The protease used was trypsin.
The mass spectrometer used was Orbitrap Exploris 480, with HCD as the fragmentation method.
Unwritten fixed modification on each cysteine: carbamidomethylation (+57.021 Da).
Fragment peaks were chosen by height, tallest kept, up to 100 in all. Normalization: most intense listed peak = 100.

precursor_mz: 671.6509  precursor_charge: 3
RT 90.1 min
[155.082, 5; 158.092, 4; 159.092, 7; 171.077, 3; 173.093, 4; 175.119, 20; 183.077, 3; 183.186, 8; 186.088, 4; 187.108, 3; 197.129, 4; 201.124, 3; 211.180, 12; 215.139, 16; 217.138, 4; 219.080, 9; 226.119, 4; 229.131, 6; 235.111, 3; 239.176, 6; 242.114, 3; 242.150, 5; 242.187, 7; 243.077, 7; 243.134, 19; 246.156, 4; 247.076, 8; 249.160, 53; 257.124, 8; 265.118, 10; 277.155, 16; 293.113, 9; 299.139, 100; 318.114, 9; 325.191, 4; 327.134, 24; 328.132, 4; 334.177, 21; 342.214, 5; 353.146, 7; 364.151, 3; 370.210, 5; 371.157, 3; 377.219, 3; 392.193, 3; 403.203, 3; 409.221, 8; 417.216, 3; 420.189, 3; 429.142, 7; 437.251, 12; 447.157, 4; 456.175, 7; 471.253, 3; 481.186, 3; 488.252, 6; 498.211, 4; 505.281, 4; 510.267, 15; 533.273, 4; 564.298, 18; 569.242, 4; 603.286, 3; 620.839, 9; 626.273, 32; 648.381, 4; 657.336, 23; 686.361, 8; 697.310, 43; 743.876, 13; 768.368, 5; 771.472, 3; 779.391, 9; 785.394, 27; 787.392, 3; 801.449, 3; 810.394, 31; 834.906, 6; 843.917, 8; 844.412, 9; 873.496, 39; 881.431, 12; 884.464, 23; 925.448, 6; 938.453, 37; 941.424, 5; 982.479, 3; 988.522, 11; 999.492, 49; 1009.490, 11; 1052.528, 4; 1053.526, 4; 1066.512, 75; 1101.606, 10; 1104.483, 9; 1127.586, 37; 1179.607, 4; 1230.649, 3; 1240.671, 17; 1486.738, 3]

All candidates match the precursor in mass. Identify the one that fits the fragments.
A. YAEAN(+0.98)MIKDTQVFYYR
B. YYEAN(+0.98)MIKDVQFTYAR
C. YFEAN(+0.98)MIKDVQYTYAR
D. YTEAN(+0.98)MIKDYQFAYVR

B (YYEAN(+0.98)MIKDVQFTYAR). b and y ions matched to peaks: 4 for A, 20 for B, 6 for C and 5 for D.

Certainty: 99%
Peak identities: 158.092 y1-NH3; 175.119 y1; 229.131 y2-NH3; 246.156 y2; 299.139 a2; 318.114 int. AN(+0.98)M; 327.134 b2; 364.151 int. YEA; 392.193 y3-NH3; 409.221 y3; 447.157 int. EAN(+0.98)M; 456.175 b3; 488.252 int. N(+0.98)MIK; 510.267 y4; 564.298 y9++; 620.839 y10++; 657.336 y5; 686.361 y11++; 743.876 y12++; 768.368 y6-NH3; 779.391 y13++; 785.394 y6; 834.906 y14-H2O++; 843.917 y14++; 844.412 y14++ 13C; 884.464 y7; 925.448 y15++; 999.492 y8; 1127.586 y9; 1240.671 y10; 1486.738 y12